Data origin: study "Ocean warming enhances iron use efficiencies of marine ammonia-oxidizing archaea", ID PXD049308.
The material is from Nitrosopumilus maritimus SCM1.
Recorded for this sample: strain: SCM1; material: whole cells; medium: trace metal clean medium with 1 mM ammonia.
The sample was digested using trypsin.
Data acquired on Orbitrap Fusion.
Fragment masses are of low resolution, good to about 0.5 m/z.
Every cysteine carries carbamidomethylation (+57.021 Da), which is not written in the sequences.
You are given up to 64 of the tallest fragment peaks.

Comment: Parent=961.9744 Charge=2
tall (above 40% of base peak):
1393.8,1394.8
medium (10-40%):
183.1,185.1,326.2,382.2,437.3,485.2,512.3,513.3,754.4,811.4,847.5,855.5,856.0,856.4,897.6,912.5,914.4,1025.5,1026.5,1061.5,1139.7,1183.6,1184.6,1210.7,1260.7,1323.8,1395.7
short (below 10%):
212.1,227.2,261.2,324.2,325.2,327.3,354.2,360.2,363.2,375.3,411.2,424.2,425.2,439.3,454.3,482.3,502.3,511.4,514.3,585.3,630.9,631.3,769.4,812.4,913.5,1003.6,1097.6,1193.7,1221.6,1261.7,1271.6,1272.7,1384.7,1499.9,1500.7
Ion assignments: 754.4 -> y6, 811.4 -> y7, 912.5 -> y8, 1025.5 -> y9, 1183.6 -> y11, 1393.8 -> y13, 360.2 -> b4, 261.2 -> y2-NH3, 424.2 -> y3-NH3, 512.3 -> b6-H2O, 502.3 -> a6, 812.4 -> y7 iso1, 913.5 -> y8 iso1, 1184.6 -> y11 iso1
Top hit: GMGNGLPISAITGPSEYMK
Reliability: high, 90%
Formula: C83H135N21O27S2
Monoisotopic mass: 1921.9278 Da
Backbone bonds with an ion: 7 of 18
Protein: Aminotransferase class-III (Nmar_0148, A9A1S7)
Position in protein: 261-279
Observed mass: 1921.934 Da
Order not shown by the fragments: G1-N4, G5-L6, P7-I8, S9-A10, P14-K19